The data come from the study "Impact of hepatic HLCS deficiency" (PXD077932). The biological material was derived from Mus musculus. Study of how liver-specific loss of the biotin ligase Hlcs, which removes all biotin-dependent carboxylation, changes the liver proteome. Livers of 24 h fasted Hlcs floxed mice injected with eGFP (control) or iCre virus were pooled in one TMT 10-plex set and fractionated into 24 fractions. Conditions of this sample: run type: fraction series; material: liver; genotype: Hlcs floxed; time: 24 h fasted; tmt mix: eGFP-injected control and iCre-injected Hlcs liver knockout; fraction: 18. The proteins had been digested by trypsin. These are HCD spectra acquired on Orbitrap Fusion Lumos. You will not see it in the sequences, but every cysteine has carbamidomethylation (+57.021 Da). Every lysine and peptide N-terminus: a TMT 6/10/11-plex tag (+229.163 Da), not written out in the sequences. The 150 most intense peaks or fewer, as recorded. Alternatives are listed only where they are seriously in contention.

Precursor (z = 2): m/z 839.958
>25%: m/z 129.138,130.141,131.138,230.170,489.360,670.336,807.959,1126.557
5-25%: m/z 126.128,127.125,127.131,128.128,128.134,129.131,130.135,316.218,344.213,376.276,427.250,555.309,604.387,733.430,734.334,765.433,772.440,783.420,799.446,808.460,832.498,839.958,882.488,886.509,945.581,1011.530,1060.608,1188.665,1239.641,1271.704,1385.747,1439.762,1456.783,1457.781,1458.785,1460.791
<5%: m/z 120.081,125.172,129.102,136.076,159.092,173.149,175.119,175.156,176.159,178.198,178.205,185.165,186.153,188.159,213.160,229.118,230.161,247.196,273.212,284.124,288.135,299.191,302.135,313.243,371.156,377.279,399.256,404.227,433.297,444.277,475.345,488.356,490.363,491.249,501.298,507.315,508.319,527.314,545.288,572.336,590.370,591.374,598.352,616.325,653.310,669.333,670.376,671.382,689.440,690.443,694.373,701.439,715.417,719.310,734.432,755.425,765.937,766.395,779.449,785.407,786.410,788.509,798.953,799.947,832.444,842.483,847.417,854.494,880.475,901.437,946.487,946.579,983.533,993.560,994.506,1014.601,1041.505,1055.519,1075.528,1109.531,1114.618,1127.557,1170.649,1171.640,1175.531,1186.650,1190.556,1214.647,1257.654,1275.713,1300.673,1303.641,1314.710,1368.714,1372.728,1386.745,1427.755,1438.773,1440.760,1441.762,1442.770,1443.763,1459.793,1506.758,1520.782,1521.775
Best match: NM(+15.99)QDLVEDLK, probability 0.99
Formula: C66[13C]8H125N15[15N]2O24S
Calculated monoisotopic mass: 1677.9013 Da
Matched intensity: 71%
Bonds covered: 9 of 9
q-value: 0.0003
From protein: Keratin, type II cytoskeletal 6B (KRT6B, P04259)
Species: Homo sapiens
Neutral mass: 1677.901 Da
Ions assigned: [(126.128, "reporter"), (127.125, "reporter"), (127.131, "reporter"), (128.128, "reporter"), (128.134, "reporter"), (129.131, "reporter"), (129.138, "reporter"), (130.135, "reporter"), (130.141, "reporter"), (131.138, "reporter"), (230.170, "whole tag"), (316.218, "a1"), (344.213, "b1"), (376.276, "y1"), (377.279, "y1 M+1"), (427.250, "b2-CH4SO"), (489.360, "y2"), (490.363, "y2 M+1"), (491.249, "b2"), (555.309, "b3-CH4SO"), (604.387, "y3"), (670.336, "b4-CH4SO"), (715.417, "y4-H2O"), (733.430, "y4"), (734.334, "b4"), (734.432, "y4 M+1"), (783.420, "b5-CH4SO"), (807.959, "precursor-CH4SO++"), (808.460, "precursor-CH4SO++ M+1"), (832.498, "y5"), (839.958, "precursor++"), (847.417, "b5"), (882.488, "b6-CH4SO"), (945.581, "y6"), (946.487, "b6"), (946.579, "y6 M+1"), (1011.530, "b7-CH4SO"), (1060.608, "y7"), (1075.528, "b7"), (1126.557, "b8-CH4SO"), (1127.557, "b8-CH4SO M+1"), (1170.649, "y8-H2O"), (1171.640, "y8-NH3"), (1188.665, "y8"), (1190.556, "b8"), (1239.641, "b9-CH4SO"), (1271.704, "y9-CH4SO"), (1303.641, "b9")]